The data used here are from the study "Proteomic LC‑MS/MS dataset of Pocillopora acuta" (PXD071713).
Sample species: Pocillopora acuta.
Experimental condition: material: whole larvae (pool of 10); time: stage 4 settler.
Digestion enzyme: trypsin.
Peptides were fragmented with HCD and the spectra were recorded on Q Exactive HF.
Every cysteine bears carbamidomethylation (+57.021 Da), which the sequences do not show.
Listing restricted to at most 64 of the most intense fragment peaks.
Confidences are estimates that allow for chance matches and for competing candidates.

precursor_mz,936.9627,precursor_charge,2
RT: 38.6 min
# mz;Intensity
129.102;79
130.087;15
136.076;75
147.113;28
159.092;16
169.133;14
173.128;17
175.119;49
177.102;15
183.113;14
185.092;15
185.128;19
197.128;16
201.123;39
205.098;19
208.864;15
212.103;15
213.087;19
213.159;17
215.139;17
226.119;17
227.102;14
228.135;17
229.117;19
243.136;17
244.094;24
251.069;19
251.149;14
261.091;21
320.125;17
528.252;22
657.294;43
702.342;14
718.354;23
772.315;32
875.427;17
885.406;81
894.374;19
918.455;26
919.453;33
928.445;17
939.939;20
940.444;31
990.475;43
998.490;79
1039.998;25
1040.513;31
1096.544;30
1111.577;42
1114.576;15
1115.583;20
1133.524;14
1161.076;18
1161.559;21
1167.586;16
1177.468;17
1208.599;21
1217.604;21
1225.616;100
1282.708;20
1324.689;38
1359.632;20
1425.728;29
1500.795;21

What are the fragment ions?
| m/z | ion |
|---|---|
| 175.119 | y1 |
| 528.252 | y4 |
| 657.294 | y5 |
| 772.315 | y6 |
| 885.406 | y7 |
| 998.490 | y8 |
| 1111.577 | y9 |
| 1225.616 | y10 |
| 1324.689 | y11 |
| 1425.728 | y12 |
| 205.098 | b2 |
| 320.125 | b3 |
| 875.427 | b8 |
| 1208.599 | y10-NH3 |
| 177.102 | a2 |
| 928.445 | p-NH3++ |

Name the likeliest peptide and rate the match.
  GFDQTVNLILDESHER (prob. 90%)

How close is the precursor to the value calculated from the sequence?
By calculation the m/z is 936.9580, which means an error of +5.1 ppm.